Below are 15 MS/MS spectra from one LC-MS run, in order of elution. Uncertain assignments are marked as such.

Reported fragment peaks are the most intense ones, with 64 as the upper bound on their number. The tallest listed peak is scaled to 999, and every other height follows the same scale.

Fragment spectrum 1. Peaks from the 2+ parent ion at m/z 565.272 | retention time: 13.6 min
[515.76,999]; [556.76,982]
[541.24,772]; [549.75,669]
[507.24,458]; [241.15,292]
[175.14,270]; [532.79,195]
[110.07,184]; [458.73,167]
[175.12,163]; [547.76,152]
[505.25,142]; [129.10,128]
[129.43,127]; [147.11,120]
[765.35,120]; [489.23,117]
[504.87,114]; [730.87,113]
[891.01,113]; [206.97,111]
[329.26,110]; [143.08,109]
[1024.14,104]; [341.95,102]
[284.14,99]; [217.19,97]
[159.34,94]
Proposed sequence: none found

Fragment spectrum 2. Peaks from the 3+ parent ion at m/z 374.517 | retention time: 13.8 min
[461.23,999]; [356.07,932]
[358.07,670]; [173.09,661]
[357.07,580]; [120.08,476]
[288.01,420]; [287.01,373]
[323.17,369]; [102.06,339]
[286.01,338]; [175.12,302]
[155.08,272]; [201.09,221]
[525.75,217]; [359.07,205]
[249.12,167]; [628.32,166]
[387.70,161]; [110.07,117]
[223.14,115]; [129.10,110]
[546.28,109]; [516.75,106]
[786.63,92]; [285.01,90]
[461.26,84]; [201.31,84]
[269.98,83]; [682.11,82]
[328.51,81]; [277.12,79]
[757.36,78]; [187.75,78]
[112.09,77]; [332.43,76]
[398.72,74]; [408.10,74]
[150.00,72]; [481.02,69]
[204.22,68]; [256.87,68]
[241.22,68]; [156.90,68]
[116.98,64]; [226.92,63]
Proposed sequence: AEFEAENRR
Estimated probability: 0.98
Modified residues: none
Molecular formula: C46H72N16O17
Order not fixed by the main ion series: A5-E6, N7-R8
Identified fragments: 461.23: y7 2+ | 173.09: a2 | 120.08: imm(F) | 323.17: y5 2+ | 102.06: imm(E) | 175.12: y1 | 201.09: b2 | 525.75: y8 2+ | 628.32: y5-NH3 | 387.70: y6 2+ | 223.14: y3 2+ | 516.75: y8-H2O 2+ | 757.36: y6-NH3 | 112.09: imm(R-NH3)

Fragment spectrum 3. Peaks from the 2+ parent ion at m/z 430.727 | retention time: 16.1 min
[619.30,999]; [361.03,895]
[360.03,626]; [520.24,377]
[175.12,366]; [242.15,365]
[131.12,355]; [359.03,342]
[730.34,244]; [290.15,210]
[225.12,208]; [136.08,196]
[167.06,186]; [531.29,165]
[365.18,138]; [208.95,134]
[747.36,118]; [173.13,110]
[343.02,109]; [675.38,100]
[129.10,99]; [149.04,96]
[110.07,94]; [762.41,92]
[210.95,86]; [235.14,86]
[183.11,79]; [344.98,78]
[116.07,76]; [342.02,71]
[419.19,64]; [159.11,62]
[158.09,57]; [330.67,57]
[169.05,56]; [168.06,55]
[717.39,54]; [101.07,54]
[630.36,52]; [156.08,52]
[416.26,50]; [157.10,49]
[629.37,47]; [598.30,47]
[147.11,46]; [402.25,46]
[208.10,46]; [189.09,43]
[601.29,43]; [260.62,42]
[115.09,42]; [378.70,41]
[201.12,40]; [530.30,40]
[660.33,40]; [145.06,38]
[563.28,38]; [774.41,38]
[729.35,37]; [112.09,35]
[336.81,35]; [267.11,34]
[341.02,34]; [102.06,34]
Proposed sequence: LQVTEDR
Estimated probability: 0.98
Modified residues: none
Molecular formula: C35H61N11O14
Order not fixed by the main ion series: none
Identified fragments: 619.30: y5 | 520.24: y4 | 175.12: y1 | 242.15: b2 | 730.34: y6-NH3 | 290.15: y2 | 225.12: b2-NH3 | 365.18: y6-H2O 2+ | 747.36: y6 | 419.19: y3 | 158.09: y1-NH3 | 101.07: imm(Q) | 601.29: y5-H2O | 260.62: y4 2+ | 729.35: y6-H2O | 112.09: imm(R-NH3) | 102.06: imm(E)

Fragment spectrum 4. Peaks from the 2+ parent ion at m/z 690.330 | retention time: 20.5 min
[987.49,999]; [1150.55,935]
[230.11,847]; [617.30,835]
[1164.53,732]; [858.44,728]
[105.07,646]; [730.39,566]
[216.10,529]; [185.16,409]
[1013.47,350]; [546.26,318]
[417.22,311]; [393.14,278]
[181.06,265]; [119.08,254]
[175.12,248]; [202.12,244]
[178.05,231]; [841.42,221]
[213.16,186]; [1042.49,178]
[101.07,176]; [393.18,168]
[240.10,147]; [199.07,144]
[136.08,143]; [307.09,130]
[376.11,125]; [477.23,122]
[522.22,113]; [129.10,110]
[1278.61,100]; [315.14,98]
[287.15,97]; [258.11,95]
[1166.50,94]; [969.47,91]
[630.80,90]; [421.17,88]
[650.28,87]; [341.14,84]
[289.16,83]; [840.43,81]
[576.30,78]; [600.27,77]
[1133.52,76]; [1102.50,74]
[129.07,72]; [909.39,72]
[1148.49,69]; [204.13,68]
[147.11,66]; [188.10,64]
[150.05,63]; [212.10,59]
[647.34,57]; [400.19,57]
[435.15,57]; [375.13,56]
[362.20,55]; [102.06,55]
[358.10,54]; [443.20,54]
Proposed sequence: none found

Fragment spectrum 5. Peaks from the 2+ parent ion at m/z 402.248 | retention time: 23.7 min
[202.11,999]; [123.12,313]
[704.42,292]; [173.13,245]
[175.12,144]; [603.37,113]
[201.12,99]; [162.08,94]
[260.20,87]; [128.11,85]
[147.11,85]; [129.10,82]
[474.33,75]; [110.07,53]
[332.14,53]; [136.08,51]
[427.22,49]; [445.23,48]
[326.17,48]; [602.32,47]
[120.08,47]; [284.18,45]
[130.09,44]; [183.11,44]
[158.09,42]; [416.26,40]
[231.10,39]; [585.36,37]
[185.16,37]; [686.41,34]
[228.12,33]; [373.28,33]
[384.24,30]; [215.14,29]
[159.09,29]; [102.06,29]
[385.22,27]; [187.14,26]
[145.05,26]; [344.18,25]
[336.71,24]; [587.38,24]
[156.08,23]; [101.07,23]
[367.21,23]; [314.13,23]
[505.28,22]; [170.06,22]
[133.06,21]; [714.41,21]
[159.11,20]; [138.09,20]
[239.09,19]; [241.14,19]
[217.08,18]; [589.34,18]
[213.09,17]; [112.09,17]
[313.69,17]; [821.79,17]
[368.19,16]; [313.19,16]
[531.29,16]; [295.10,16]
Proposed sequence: VTETLLK
Estimated probability: 0.98
Modified residues: none
Molecular formula: C36H66N8O12
Order not fixed by the main ion series: none
Identified fragments: 704.42: y6 | 173.13: a2 | 603.37: y5 | 201.12: b2 | 260.20: y2 | 147.11: y1 | 129.10: y1-H2O | 474.33: y4 | 332.14: int TET | 445.23: int TETL | 326.17: int ETL-H2O | 130.09: y1-NH3 | 183.11: b2-H2O | 585.36: y5-H2O | 686.41: y6-H2O | 373.28: y3 | 102.06: imm(E) | 344.18: int ETL | 314.13: int TET-H2O

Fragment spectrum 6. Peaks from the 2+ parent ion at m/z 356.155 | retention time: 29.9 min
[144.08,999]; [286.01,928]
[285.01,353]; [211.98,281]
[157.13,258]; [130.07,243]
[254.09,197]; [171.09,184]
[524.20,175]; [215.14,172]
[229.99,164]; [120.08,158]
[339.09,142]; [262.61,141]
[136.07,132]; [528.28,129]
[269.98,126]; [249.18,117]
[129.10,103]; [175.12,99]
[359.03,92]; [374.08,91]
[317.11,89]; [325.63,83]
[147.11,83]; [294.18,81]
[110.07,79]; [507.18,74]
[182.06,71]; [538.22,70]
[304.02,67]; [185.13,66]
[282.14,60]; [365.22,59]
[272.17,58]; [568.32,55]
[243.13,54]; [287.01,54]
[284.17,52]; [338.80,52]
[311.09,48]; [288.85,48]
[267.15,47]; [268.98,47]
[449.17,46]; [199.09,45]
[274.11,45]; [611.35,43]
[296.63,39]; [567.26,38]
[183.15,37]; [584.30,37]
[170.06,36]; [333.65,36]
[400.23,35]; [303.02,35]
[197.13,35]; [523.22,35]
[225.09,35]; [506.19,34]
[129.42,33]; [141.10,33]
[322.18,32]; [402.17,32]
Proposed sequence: no reliable match

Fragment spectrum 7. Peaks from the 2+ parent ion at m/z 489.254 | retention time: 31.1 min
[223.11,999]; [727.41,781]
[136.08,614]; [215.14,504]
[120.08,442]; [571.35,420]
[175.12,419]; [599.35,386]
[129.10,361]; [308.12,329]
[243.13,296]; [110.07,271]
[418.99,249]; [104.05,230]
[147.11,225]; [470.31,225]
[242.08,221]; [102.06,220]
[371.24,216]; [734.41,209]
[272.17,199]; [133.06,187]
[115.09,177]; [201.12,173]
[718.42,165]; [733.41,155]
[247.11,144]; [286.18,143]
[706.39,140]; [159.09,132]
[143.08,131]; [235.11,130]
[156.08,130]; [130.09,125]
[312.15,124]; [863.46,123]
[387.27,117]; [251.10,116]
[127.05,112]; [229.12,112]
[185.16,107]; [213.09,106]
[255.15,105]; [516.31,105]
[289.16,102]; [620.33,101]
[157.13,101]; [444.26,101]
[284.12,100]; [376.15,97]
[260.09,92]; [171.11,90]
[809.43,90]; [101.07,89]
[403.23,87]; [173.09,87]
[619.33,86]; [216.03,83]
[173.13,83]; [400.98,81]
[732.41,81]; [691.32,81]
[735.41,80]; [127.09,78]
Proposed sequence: GSDFTVVPR
Estimated probability: 0.95
Modified residues: none
Molecular formula: C43H68N12O14
Order not fixed by the main ion series: G1-D3
Identified fragments: 120.08: imm(F) | 571.35: y5 | 175.12: y1 | 470.31: y4 | 242.08: b3-H2O | 371.24: y3 | 272.17: y2 | 718.42: y6 | 127.05: b2-H2O | 255.15: y2-NH3 | 260.09: b3

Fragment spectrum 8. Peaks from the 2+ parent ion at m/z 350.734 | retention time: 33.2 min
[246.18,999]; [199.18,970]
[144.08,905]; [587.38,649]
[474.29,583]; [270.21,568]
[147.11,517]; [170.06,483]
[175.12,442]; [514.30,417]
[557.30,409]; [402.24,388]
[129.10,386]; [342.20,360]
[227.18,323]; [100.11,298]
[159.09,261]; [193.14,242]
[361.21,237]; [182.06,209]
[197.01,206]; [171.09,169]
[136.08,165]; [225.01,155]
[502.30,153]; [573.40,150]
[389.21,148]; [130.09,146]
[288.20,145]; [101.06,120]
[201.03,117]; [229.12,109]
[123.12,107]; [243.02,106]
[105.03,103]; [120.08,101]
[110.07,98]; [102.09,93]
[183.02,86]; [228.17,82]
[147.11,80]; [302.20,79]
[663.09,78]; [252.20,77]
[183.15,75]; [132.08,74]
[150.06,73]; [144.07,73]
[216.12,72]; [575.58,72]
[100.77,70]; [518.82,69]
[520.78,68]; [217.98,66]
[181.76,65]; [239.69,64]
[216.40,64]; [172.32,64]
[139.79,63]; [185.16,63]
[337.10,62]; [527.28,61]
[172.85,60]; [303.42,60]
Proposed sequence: unknown

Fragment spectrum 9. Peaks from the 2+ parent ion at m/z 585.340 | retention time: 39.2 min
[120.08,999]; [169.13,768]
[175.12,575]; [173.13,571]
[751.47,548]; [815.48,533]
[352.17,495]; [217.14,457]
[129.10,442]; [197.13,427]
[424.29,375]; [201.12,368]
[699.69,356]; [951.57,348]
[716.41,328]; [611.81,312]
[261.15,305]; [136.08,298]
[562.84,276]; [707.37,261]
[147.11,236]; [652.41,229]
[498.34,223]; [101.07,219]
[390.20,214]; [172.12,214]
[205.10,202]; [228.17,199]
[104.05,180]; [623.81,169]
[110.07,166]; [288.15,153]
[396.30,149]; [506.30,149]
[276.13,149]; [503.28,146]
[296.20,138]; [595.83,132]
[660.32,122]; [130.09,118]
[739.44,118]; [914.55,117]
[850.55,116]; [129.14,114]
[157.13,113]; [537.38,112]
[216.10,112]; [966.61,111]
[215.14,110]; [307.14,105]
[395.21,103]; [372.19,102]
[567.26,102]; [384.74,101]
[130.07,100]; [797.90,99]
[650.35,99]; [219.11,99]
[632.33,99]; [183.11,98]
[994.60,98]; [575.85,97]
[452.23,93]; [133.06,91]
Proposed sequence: GTPVVAM(ox)PLLR
Estimated probability: 0.90
Modified residues: oxidation on M7
Molecular formula: C52H92N14O14S
Order not fixed by the main ion series: G1-T2, A6-M7, P8-L10
Identified fragments: 175.12: y1 | 815.48: y7 | 716.41: y6 | 652.41: y6-CH4SO | 498.34: y4 | 104.05: imm(M) | 506.30: y9 2+ | 914.55: y8 | 850.55: y8-CH4SO

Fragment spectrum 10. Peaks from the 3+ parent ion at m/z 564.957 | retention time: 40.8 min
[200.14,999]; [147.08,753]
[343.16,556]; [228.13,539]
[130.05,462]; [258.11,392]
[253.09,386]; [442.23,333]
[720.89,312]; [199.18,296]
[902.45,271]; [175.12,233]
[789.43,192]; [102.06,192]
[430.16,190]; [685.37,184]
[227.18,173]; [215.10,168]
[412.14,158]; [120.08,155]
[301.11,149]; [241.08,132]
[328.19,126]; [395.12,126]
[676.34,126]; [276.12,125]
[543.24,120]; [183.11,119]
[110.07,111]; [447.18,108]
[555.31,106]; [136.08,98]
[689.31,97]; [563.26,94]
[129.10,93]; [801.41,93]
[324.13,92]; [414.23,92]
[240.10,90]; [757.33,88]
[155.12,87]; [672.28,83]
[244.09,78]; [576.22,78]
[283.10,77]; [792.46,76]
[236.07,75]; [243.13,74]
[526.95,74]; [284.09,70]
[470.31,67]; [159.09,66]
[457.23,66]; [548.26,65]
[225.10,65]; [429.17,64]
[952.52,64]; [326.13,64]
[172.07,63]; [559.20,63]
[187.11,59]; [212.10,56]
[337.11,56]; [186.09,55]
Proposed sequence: DHAGWPLYPIRPDR
Estimated probability: 0.55
Identified fragments: 253.09: b2 | 720.89: y12 2+ | 175.12: y1 | 789.43: y13 2+ | 685.37: y11 2+ | 110.07: imm(H) | 555.31: y9-NH3 2+ | 136.08: imm(Y) | 324.13: b3 | 159.09: imm(W) | 225.10: a2

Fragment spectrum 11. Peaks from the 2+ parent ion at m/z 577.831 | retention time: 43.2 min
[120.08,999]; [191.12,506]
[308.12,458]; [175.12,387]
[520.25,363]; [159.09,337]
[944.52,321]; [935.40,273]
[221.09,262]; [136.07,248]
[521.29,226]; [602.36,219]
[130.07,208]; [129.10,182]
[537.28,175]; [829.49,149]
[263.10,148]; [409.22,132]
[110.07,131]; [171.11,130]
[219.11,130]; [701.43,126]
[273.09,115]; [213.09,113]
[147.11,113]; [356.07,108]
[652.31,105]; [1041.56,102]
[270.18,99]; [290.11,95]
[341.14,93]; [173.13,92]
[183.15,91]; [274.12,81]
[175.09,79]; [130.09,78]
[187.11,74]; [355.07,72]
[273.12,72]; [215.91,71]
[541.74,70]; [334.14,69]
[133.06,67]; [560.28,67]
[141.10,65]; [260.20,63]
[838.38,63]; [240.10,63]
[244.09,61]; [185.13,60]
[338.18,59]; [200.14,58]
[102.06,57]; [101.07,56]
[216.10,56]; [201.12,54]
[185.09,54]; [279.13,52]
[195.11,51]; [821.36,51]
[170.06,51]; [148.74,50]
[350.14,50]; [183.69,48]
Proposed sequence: LPDQVSNLIR
Estimated probability: 0.95
Modified residues: none
Molecular formula: C50H87N15O16
Order not fixed by the main ion series: S6-I9
Identified fragments: 175.12: y1 | 944.52: y8 | 521.29: y9 2+ | 602.36: y5 | 829.49: y7 | 701.43: y6 | 1041.56: y9 | 183.15: a2 | 101.07: imm(Q)

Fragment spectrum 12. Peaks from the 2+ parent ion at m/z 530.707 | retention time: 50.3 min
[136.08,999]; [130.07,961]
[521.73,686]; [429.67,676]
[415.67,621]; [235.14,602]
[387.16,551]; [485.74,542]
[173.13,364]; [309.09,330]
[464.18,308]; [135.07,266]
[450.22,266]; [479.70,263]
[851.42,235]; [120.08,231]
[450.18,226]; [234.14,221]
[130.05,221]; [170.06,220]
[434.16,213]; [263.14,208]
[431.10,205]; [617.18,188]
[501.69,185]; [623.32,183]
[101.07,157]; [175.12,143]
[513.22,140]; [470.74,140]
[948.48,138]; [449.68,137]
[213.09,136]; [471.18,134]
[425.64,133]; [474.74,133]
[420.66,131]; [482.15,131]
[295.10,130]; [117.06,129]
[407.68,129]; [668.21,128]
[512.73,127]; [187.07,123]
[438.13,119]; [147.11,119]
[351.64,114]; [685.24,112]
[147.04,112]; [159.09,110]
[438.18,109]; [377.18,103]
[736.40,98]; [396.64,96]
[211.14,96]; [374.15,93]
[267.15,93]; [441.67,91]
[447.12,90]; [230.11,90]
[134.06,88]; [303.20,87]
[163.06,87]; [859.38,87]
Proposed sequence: no peptide assigned

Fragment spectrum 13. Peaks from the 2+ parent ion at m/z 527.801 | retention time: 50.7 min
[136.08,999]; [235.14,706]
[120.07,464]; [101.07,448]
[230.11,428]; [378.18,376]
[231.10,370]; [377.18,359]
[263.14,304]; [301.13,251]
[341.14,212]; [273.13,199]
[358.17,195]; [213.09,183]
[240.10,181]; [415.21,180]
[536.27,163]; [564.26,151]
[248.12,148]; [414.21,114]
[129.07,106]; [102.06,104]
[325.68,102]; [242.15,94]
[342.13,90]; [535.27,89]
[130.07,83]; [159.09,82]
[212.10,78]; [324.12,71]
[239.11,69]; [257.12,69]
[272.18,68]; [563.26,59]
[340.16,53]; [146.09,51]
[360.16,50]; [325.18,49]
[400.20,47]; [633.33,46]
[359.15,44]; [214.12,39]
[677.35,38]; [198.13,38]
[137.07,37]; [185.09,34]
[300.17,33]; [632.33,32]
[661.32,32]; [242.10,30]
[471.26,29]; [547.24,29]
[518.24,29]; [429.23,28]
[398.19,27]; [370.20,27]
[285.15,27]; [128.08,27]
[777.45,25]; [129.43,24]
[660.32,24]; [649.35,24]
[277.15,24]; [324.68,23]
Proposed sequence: no confident match

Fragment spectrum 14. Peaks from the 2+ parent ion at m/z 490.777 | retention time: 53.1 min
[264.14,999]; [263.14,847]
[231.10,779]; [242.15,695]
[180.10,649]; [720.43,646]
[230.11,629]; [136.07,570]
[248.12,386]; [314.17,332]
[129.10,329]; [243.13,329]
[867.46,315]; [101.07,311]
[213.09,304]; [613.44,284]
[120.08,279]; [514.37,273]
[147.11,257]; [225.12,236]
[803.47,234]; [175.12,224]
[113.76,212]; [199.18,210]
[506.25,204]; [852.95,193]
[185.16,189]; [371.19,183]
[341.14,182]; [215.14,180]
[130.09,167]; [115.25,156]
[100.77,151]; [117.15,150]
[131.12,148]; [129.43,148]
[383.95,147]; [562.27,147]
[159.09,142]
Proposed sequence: no reliable match

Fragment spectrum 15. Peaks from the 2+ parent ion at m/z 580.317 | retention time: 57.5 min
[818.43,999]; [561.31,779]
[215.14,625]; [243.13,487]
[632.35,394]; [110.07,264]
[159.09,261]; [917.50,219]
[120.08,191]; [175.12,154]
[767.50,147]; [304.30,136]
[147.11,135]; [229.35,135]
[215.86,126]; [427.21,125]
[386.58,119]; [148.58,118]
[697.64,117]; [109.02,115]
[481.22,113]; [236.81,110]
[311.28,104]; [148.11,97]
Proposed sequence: ELVWAPAAFR
Estimated probability: 0.95
Modified residues: none
Molecular formula: C56H82N14O13
Order not fixed by the main ion series: E1-L2, P6-F9
Identified fragments: 818.43: y7 | 561.31: y5 | 215.14: a2 | 243.13: b2 | 632.35: y6 | 159.09: imm(W) | 917.50: y8 | 120.08: imm(F) | 175.12: y1

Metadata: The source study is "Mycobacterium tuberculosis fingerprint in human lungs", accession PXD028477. The study covers Homo sapiens and Mycobacterium tuberculosis H37Rv. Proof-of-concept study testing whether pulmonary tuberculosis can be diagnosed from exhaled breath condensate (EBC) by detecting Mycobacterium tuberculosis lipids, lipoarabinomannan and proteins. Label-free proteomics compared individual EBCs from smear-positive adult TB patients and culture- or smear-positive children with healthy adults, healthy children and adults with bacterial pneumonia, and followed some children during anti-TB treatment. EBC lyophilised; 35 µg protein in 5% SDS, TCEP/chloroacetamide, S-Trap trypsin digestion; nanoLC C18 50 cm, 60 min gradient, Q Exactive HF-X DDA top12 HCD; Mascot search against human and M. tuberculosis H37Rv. The sample: material: exhaled breath condensate; extract: total protein, trypsin digest. Proteins were proteolysed with trypsin. Data acquired on Q Exactive HF-X.